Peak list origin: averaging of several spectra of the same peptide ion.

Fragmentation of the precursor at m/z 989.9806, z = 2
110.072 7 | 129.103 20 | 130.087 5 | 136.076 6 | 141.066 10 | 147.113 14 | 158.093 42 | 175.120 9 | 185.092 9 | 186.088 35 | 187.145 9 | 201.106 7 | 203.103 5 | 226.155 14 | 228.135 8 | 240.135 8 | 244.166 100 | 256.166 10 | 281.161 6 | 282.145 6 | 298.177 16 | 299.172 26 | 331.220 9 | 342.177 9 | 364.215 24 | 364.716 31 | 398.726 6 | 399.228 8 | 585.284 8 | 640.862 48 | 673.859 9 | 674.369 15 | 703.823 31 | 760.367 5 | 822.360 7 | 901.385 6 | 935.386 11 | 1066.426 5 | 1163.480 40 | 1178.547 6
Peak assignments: y1-H2O = 129.103 | y1-NH3 = 130.087 | y1 = 147.113 | a2 = 158.093 | b2 = 186.088 | y2-H2O = 226.155 | y2 = 244.166 | b3-H2O = 281.161 | b3-NH3 = 282.145 | b3 = 299.172 | y8 = 822.360
Leading candidate: NALTTLPM[+15.9949]GGGKGGSDFDPK
Probability correct: 90%
Mods: oxidation on M8 | Share of listed intensity explained: 42% | Bond coverage: 5 of 19 | From protein: NADP-specific glutamate dehydrogenase (gdhA, P00370) | Residues: 117-136 | Order not fixed by the main ion series: N1-A2, T4-K12, G13-D18

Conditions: Sample source (organism): Escherichia coli. Dissociation method: HCD.